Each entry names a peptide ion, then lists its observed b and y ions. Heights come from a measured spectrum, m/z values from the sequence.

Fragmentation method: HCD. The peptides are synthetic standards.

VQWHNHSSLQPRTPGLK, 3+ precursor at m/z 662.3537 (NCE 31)
1183.68  400 <y11>
919.97  1700 <b16++>
896.53  200 <y8>
879.46  3301 <y15++>
863.43  1400 <b15++>
834.92  10000 <b14++>
802.37  200 <b6>
786.42  2400 <y14++>
768.47  1700 <y7>
717.89  1700 <y13++>
665.32  200 <b5>
660.87  1000 <y12++>
609.29  800 <b10++>
592.34  300 <y11++>
551.27  600 <b4>
545.26  200 <b9++>
488.72  200 <b8++>
445.21  800 <b7++>
414.27  200 <y4>
414.21  100 <b3>
384.74  200 <y7++>
260.20  100 <y2>
228.13  1801 <b2>
147.11  1899 <y1>

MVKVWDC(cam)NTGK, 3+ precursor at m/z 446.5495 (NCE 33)
1107.53  200 <y9>
979.43  8198 <y8>
880.36  10000 <y7>
759.39  200 <b6>
694.28  6099 <y6>
644.36  200 <b5>
603.80  2200 <y10++>
579.26  6401 <y5>
554.27  5601 <y9++>
458.28  1100 <b4>
440.68  400 <y7++>
419.22  3201 <y4>
380.20  200 <b6++>
359.21  300 <b3>
347.64  200 <y6++>
305.18  3899 <y3>
290.13  300 <y5++>
231.12  1300 <b2>
204.13  3201 <y2>
147.11  3000 <y1>

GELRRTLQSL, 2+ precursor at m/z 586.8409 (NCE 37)
826.49  667 <b7>
717.43  889 <y6>
521.29  1333 <b9++>
493.81  10000 <y8++>
477.78  1333 <b8++>
456.26  889 <b4>
437.27  4888 <y7++>
413.75  889 <b7++>
357.21  667 <b6++>
347.19  444 <y3>
306.68  667 <b5++>
219.13  3555 <y2>
187.07  1777 <b2>
132.10  2666 <y1>

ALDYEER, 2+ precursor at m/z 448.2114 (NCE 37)
824.38  700 <y6>
711.29  10000 <y5>
596.27  7998 <y4>
433.20  1600 <y3>
304.16  5898 <y2>
300.16  500 <b3>
185.13  2100 <b2>
175.12  4500 <y1>

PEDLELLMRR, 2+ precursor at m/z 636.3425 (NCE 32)
1174.62  300 <y9>
1097.57  1600 <b9>
817.47  1000 <y6>
810.42  300 <b7>
697.34  400 <b6>
688.43  1200 <y5>
587.82  1500 <y9++>
584.26  500 <b5>
523.29  4399 <y8++>
465.78  10000 <y7++>
462.26  300 <y3>
455.21  1100 <b4>
344.72  900 <y5++>
342.13  3201 <b3>
227.10  1600 <b2>
175.12  5200 <y1>

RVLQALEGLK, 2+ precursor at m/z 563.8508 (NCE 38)
980.59  2000 <b9>
970.59  200 <y9>
871.52  400 <y8>
867.50  10000 <b8>
810.48  4099 <b7>
758.44  200 <y7>
681.44  3601 <b6>
630.38  400 <y6>
568.36  6099 <b5>
559.34  300 <y5>
497.32  1600 <b4>
446.26  800 <y4>
434.26  200 <b8++>
405.75  200 <b7++>
369.26  600 <b3>
341.22  500 <b6++>
317.22  3101 <y3>
284.68  800 <b5++>
260.20  1500 <y2>
256.18  300 <b2>
147.11  6099 <y1>

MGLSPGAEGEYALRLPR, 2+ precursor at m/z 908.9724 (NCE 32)
1642.83  400 <b16>
1545.77  600 <b15>
1432.69  800 <b14>
1428.76  2500 <y13>
1331.71  400 <y12>
1274.69  400 <y11>
1203.65  800 <y10>
1074.61  1899 <y9>
888.54  1300 <y7>
843.45  1400 <y16++>
814.94  1300 <y15++>
758.40  3701 <y14++>
743.34  700 <b8>
714.88  10000 <y13++>
666.36  500 <y12++>
654.44  400 <y5>
637.85  500 <y11++>
602.33  500 <y10++>
543.26  400 <b6>
541.36  400 <y4>
537.81  4800 <y9++>
389.19  1400 <b4>
385.26  2000 <y3>
302.15  2400 <b3>
272.17  2800 <y2>
189.07  2400 <b2>
175.12  3799 <y1>

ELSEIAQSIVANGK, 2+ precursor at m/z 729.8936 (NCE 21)
1255.65  400 <b12>
1216.65  2300 <y12>
1141.61  400 <b11>
1129.62  900 <y11>
1070.57  900 <b10>
1000.58  2900 <y10>
971.50  500 <b9>
887.49  10000 <y9>
858.42  500 <b8>
816.46  4099 <y8>
771.39  1000 <b7>
688.40  3999 <y7>
665.37  200 <y13++>
643.33  1300 <b6>
608.83  1899 <y12++>
601.37  1300 <y6>
572.29  3000 <b5>
565.31  200 <y11++>
500.79  400 <y10++>
488.28  3101 <y5>
459.21  3201 <b4>
389.21  4099 <y4>
330.17  1600 <b3>
318.18  2000 <y3>
243.13  1899 <b2>
204.13  1899 <y2>
147.11  200 <y1>

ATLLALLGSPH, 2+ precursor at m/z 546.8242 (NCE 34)
920.56  400 <y9>
807.47  1400 <y8>
694.39  3201 <y7>
623.35  2200 <y6>
583.38  400 <b6>
510.27  2900 <y5>
470.30  1000 <b5>
399.26  1200 <b4>
397.18  4099 <y4>
340.16  1100 <y3>
286.18  1600 <b3>
253.13  10000 <y2>
173.09  1000 <b2>
156.08  2100 <y1>

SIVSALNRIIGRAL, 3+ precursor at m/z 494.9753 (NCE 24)
641.90  10000 <y12++>
592.37  3999 <y11++>
548.85  700 <y10++>
529.35  100 <y5>
513.33  400 <y9++>
456.79  100 <y8++>
300.19  300 <b3>
201.12  1899 <b2>

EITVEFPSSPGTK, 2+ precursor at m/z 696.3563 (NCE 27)
1149.58  3899 <y11>
1048.53  2300 <y10>
949.46  7900 <y9>
820.42  7402 <y8>
719.36  300 <b6>
673.35  10000 <y7>
576.30  400 <y6>
575.29  300 <y11++>
572.29  900 <b5>
524.77  100 <y10++>
489.27  500 <y5>
475.23  100 <y9++>
443.25  600 <b4>
410.71  200 <y8++>
402.23  2400 <y4>
344.18  1801 <b3>
337.18  400 <y7++>
243.13  1899 <b2>